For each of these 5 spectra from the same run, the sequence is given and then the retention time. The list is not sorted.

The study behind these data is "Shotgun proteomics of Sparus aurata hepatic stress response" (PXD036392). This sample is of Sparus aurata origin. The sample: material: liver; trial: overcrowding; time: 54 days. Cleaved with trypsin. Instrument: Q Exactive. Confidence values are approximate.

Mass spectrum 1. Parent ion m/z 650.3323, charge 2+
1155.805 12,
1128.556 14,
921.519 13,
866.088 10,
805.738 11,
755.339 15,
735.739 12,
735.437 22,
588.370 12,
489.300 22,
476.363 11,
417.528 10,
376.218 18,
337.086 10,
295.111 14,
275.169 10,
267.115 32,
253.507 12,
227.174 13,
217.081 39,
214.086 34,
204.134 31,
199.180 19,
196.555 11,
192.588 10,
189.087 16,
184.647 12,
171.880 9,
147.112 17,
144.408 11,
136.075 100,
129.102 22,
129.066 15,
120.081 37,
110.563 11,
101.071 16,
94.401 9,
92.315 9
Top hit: TDYGQFVLTAGK [99%]
Fragment matches:
101.071: Imm-Q
120.081: Imm-F
129.066: internal AG
129.102: y1-H2O
136.075: Imm-Y
147.112: y1
189.087: a2
204.134: y2
217.081: b2
275.169: y3
376.218: y4
489.300: y5
588.370: y6
735.437: y7
RT (min): 85.2

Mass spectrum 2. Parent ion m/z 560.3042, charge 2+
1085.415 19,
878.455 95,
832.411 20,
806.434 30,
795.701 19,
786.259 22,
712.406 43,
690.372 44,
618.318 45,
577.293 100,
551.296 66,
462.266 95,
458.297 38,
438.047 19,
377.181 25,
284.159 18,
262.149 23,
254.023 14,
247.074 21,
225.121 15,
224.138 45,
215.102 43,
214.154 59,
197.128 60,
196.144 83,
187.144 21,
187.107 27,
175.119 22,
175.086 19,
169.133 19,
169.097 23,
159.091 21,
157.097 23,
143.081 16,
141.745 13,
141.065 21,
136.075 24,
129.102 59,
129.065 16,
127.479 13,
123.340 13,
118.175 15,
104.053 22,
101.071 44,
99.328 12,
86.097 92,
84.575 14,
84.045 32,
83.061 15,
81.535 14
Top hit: QLSTLDSLSR [99%]
Fragment matches:
84.045: Imm-Q-NH3
86.097: Imm-L/I
101.071: a1
175.119: y1
214.154: a2
224.138: b2-H2O
225.121: b2-NH3
262.149: y2
462.266: y4
551.296: precursor-H2O^2
577.293: y5
690.372: y6
878.455: y8
RT (min): 56.4

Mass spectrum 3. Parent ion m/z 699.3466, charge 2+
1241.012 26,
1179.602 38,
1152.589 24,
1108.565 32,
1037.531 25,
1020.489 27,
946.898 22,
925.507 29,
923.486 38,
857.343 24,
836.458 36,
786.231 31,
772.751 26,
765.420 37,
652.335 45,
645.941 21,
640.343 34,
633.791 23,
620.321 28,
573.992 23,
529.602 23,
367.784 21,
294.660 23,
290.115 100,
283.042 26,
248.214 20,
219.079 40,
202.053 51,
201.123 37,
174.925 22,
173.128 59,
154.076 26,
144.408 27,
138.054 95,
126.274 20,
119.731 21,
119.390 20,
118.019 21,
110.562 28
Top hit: AM[Oxidation]AANSALSGYGIR [99%]
Fragment matches:
219.079: b2
290.115: b3
652.335: y6
765.420: y7
836.458: y8
923.486: y9
1037.531: y10
1108.565: y11
1179.602: y12
RT (min): 60.3

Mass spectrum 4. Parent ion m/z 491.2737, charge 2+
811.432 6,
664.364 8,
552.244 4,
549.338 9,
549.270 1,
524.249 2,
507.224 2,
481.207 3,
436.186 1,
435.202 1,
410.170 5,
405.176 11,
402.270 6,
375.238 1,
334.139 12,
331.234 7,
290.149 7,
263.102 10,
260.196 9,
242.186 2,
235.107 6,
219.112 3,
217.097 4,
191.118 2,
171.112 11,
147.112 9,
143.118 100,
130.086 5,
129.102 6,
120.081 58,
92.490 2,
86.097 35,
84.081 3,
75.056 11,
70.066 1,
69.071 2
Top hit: GIFDFAALK [99%]
Fragment matches:
84.081: Imm-K-NH3
86.097: Imm-L/I
120.081: Imm-F
129.102: y1-H2O
130.086: y1-NH3
143.118: a2
147.112: y1
171.112: b2
191.118: internal FA-CO
219.112: internal FA
235.107: internal FD-CO
242.186: y2-H2O
260.196: y2
263.102: internal FD
290.149: internal FAA
331.234: y3
334.139: internal DFA
402.270: y4
405.176: internal DFAA
410.170: internal FDF
481.207: internal FDFA
549.338: y5
664.364: y6
811.432: y7
RT (min): 126.5

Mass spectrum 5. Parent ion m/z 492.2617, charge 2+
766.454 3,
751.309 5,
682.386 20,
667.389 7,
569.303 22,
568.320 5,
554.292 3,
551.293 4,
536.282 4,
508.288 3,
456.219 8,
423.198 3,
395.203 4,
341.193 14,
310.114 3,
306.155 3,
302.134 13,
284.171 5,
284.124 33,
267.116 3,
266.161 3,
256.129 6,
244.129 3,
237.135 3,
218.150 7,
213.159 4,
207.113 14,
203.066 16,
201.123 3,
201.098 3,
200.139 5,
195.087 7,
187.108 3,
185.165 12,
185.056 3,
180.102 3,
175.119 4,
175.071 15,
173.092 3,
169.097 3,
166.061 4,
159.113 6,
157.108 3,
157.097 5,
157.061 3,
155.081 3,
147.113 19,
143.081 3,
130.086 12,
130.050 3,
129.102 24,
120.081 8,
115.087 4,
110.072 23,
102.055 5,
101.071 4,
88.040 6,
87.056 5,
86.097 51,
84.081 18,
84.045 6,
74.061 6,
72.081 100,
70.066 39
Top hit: DSVIIDGHK [99%]
Fragment matches:
72.081: Imm-V
84.081: Imm-K-NH3
86.097: Imm-L/I
88.040: a1
110.072: Imm-H
129.102: y1-H2O
130.086: y1-NH3
147.113: y1
159.113: internal SV-CO
169.097: internal SV-H2O
175.071: a2
185.056: b2-H2O
185.165: internal VI-CO
187.108: internal SV
195.087: internal GH
203.066: b2
213.159: internal VI
266.161: y2-H2O
284.124: b3-H2O
284.171: y2
302.134: b3
310.114: internal DGH
341.193: y3
423.198: internal IDGH
456.219: y4
551.293: y5-H2O
569.303: y5
682.386: y6
RT (min): 23.4